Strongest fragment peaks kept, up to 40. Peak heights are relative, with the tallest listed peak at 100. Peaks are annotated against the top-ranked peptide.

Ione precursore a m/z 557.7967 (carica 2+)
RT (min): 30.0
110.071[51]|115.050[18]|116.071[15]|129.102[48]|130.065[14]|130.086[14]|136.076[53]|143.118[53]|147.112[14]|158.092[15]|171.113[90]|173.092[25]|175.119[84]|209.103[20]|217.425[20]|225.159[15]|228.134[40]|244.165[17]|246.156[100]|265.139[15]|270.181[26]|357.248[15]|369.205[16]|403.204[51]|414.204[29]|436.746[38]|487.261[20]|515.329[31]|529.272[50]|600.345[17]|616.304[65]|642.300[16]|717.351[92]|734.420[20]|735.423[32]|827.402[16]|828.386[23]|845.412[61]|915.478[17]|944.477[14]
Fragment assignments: y2 = 246.156 | y7 = 717.351 | b2 = 171.113 | y1 = 175.119 | y6 = 616.304 | y8 = 845.412 | a2 = 143.118 | y5 = 529.272 | internal VQ = 228.134 | y4-H2O = 414.204 | b3 = 270.181 | y8-NH3 = 828.386 | y8-H2O = 827.402 | y5²⁺ = 265.139 | y1-NH3 = 158.092 | y9 = 944.477
Proposed sequence: GLVQTSPADAR (0.99)
Mods: none | Calculated mass: 1113.5778 Da | Precursor error: +0.9 ppm | Intensity explained: 56% | From protein: mRNA cleavage and polyadenylation factor I complex, subunit RNA15 (A0A0F7SMP6) | Position in protein: 146-156 | Organism: Phaffia rhodozyma | Neutral mass: 1113.579 Da | Stretches of unproven order: G1-L2, P7-D9

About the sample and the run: Origin (species): Phaffia rhodozyma. Recorded for this sample: strain: CBS 6938; genotype: wild type; material: cells; time: 12 h culture; extract: K-ε-GG ubiquitin remnant peptide enrichment. Proteins were subjected to digestion with trypsin. Precursors were fragmented using HCD; instrument: Q Exactive HF-X.